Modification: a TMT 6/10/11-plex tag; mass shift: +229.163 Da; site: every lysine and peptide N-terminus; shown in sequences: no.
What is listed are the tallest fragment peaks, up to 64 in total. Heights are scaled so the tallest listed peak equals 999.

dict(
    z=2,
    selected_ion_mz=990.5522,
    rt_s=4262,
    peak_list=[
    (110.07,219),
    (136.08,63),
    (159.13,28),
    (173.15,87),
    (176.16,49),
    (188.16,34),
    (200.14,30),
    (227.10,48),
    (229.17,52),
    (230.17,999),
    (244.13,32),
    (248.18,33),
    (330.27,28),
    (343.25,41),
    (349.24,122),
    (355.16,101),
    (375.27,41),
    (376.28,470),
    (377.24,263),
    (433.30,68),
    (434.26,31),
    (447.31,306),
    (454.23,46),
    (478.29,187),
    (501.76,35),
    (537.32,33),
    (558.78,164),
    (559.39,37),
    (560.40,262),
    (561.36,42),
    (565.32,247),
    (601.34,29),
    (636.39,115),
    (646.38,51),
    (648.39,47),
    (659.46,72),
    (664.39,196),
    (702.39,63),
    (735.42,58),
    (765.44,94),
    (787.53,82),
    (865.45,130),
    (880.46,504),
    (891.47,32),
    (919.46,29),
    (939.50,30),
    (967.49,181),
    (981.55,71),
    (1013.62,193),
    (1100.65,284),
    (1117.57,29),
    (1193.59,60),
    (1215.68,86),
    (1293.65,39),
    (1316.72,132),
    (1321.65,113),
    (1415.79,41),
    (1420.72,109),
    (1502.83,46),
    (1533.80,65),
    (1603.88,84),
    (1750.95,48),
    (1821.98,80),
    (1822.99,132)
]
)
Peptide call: FTSVTDSPEQVLAK, 0.99
Elemental formula: C83[13C]8H148N18[15N]2O28; Calculated mass: 1979.0981 Da; Explained intensity: 76%; Species: Equus caballus; Order not shown by the fragments: P8-E9
Explained peaks: cleaved tag 230.17 | b6 880.46 | y1 376.28 | y2 447.31 | y8 1100.65 | b1 377.24 | y3 560.40 | b3 565.32 | b4 664.39 | y7 1013.62 | b2 478.29 | b7 967.49 | y10 1316.72 | a1 349.24 | a4 636.39 | b10 1321.65 | b11 1420.72 | int. PEQ 355.16 | b5 765.44 | y9 1215.68 | y13 1603.88 | y5 787.53 | y4 659.46 | parent-18^2 981.55 | b12 1533.80 | b9 1193.59 | b4-18 646.38 | int. PE 227.10 | int. PEQV 454.23 | y12 1502.83 | y11 1415.79 | a10 1293.65 | a3 537.32 | a7 939.50

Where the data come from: Species: Equus caballus. Experimental condition: strain: Warmblood; material: gluteus medius muscle; mixed groups: myofibrillar myopathy and control horses in one TMT10 set; extract: RIPA buffer protein extract, tryptic peptides. Enzyme used for proteolysis: trypsin. What were the spectra measured on? Q Exactive HF.